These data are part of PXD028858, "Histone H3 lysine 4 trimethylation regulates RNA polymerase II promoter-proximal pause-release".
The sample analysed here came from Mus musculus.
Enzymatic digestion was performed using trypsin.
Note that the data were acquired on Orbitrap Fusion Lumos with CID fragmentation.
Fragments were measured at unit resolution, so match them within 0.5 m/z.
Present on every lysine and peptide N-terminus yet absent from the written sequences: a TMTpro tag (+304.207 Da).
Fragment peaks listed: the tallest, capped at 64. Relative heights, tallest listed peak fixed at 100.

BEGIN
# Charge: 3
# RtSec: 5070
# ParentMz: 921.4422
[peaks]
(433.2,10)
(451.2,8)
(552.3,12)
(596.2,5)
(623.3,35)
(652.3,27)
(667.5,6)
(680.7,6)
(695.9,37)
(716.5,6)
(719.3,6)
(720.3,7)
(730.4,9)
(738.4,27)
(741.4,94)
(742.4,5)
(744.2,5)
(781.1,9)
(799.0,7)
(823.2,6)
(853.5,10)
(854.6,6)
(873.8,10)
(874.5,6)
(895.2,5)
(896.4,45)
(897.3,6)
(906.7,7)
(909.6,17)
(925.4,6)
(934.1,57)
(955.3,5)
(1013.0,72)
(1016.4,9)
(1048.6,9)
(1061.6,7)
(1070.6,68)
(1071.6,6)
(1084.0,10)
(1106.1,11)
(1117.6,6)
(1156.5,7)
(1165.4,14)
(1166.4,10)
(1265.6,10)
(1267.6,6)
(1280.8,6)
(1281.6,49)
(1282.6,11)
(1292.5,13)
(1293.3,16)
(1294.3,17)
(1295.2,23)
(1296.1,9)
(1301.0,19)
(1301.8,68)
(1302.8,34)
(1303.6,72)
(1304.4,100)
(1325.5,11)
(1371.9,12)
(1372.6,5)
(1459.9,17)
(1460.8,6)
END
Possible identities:
  QYANDNGVDGVWTYDDATK, carrying a sodium ion in place of a proton (+21.982 Da) at an undetermined site (strong)
Taxon: Streptococcus sp.; Observed mass: 2761.305 Da
Peak assignments: 451.2 (y1), 552.3 (y2), 623.3 (y3), 738.4 (y4), 853.5 (y5), 1016.4 (y6), 1117.6 (y7), 799.0 (y11(2+)), 934.1 (y14(2+)), 1048.6 (y16(2+)), 1084.0 (y17(2+)), 1165.4 (y18(2+)), 433.2 (b1), 596.2 (b2), 896.4 (b5), 680.7 (b10(2+)), 823.2 (b12(2+)), 873.8 (b13(2+)), 955.3 (b14(2+)), 1013.0 (b15(2+)), 1070.6 (b16(2+)), 1106.1 (b17(2+)), 720.3 (y4-18), 1061.6 (b16-18(2+)), 652.3 (b9(2+) or y8(2+)), 730.4 (y10(2+) or b11(2+)), 1303.6 (y8 or b9), 854.6 (y5 13C), 897.3 (b5 13C)